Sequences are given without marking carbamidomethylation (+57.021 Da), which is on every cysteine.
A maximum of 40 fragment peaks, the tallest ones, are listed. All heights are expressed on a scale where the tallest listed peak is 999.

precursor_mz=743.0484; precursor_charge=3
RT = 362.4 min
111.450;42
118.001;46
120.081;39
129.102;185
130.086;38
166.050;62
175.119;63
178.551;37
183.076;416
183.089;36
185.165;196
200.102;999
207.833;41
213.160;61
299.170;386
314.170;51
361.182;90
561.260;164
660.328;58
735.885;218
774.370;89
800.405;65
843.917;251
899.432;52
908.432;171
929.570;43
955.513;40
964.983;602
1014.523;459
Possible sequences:
- AQVLESEGVREAAINVAEGER (secure)
Elemental formula: C92H155N29O35
Calculated monoisotopic mass: 2226.1240 Da
Precursor mass error: -0.3 ppm
Share of listed intensity explained: 83%
Cleavages seen: 10 of 20
Protein: Band 7 domain-containing protein (TRIADDRAFT_54715, B3RSS8)
Protein positions: 213-233
Peaks accounted for: 175.119 (y1), 361.182 (y3), 561.260 (y5), 660.328 (y6), 774.370 (y7), 735.885 (y14++), 800.405 (y15++), 843.917 (y16++), 964.983 (y18++), 1014.523 (y19++), 200.102 (b2), 299.170 (b3), 899.432 (y17-H2O++), 183.076 (b2-NH3), 185.165 (internal-VL-CO), 213.160 (internal-VL)

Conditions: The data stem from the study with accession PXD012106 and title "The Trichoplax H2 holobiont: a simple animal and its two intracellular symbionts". The biological material was derived from Trichoplax sp. H2. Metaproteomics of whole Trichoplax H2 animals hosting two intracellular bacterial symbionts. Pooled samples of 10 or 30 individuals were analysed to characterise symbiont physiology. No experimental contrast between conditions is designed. Recorded for this sample: material: whole animals. Cleavage enzyme: trypsin. Instrument: Q Exactive (fragmentation by HCD).